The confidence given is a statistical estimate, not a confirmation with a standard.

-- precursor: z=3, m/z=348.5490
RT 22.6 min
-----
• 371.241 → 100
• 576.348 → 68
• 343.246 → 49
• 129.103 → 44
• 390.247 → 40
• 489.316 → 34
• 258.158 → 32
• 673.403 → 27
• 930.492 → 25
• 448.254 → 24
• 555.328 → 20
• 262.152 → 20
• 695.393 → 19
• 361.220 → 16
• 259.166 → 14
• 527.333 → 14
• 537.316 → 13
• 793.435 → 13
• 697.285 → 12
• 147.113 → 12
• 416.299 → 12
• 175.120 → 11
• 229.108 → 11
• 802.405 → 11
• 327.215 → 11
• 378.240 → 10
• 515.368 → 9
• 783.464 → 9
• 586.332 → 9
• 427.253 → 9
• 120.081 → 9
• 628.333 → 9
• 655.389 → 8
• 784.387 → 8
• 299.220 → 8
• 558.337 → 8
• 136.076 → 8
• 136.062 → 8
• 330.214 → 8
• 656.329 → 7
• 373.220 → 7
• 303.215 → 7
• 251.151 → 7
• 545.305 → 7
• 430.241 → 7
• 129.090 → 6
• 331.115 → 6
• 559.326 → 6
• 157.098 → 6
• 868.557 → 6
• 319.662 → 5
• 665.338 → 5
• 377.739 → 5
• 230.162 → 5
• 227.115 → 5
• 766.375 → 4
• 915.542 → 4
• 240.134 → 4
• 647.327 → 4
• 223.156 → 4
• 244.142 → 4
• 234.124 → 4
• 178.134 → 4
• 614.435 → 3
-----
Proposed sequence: RTLPSVSRK
Confidence: 99%
Modifications: none
Precursor mass error: +0.4 ppm
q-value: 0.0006
Protein's organism: Homo sapiens
Order not fixed by the main ion series: R1-T2
Fragment ions: 129.103 -> y1-H2O, 147.113 -> y1, 230.162 -> a2, 244.142 -> int. SR, 258.158 -> b2, 303.215 -> y2, 343.246 -> a3, 371.241 -> b3, 373.220 -> y3-NH3, 390.247 -> y3, 430.241 -> int. SVSR, 489.316 -> y4, 527.333 -> a5, 537.316 -> b5-H2O, 555.328 -> b5, 558.337 -> y5-H2O, 559.326 -> y5-NH3, 576.348 -> y5, 655.389 -> y6-H2O, 673.403 -> y6

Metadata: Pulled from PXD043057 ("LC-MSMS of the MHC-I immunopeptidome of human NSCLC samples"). Species: Homo sapiens. Recorded for this sample: material: lung tumor tissue; clinical group: non-small cell lung carcinoma; extract: MHC class I immunoprecipitation (W6/32), eluted peptides. Peptides analyzed as is, no protease digest. Note that the instrument was orbitrap.